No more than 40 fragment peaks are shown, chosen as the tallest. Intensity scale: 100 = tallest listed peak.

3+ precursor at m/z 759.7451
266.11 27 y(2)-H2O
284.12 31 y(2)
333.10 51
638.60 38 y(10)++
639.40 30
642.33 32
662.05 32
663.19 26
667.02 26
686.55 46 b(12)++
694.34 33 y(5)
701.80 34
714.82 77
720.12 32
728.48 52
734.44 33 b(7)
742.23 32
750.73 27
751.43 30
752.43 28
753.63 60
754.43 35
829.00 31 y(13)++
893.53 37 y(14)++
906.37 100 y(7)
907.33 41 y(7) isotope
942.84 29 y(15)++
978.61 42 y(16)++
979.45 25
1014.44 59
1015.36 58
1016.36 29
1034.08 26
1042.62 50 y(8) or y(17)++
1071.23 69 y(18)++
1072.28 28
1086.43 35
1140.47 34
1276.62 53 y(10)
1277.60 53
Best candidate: K(+8)GQAVELMK(+8)PHK(+8)PDR(+10)EDEK(+8), high
Monoisotopic mass: 2276.2128 Da
Protein: Protein phosphatase 1E (PPM1E, Q8WY54)
Measured neutral mass: 2276.213 Da
Order not shown by the fragments: G2-Q3, M8-K9, P10-K12, P13-D14, R15-D17, E18-K19

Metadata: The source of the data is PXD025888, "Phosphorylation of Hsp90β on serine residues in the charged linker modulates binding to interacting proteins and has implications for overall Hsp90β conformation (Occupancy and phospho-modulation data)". Sample origin: Homo sapiens. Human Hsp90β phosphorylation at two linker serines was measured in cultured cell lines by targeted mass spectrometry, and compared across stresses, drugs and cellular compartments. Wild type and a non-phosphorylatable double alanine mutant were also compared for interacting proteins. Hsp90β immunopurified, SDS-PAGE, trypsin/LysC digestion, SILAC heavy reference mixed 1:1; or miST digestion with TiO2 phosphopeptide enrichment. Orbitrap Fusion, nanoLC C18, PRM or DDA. Run on Orbitrap Fusion. Low-resolution MS/MS; allow 0.5 m/z on fragment masses.